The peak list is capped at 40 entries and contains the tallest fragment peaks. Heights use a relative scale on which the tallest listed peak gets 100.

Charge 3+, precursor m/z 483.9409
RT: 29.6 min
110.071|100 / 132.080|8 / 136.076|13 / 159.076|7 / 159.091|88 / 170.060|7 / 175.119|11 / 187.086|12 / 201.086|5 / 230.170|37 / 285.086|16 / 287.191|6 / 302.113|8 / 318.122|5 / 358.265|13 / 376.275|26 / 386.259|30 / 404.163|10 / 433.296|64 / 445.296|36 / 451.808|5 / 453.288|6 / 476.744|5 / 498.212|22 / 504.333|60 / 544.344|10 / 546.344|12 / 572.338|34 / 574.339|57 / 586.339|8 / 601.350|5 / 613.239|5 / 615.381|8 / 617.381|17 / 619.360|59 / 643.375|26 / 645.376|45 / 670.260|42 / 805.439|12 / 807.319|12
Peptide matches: {"SK[+229.1629]EAWDAGK[+229.1629]": "98%"}
Modified residues: a TMT 6/10/11-plex tag on K2 and a TMT 6/10/11-plex tag on K9; Elemental formula: C59[13C]8H106N14[15N]2O19; Calculated monoisotopic mass: 1448.8029 Da; Explained intensity: 57%; Cleavages seen: 7 of 8; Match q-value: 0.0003; Residues whose order the peaks leave open: S1-K2
Peak identities:
m/z 376.28: y1
m/z 433.30: y2
m/z 504.33: y3
m/z 619.36: y4
m/z 805.44: y5
m/z 445.30: b2
m/z 574.34: b3
m/z 645.38: b4
m/z 358.27: y1-H2O
m/z 601.35: y4-H2O
m/z 546.34: a3
m/z 617.38: a4
m/z 201.09: int(EA)
m/z 302.11: int(WD)
m/z 159.09: imm. W
m/z 230.17: intact tag

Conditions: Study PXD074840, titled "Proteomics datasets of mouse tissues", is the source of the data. Derived from Mus musculus. The sample: strain: C57BL/6N; sex: male and female mixed in TMT set. The digesting enzyme was trypsin. These are HCD spectra acquired on Orbitrap Exploris 240.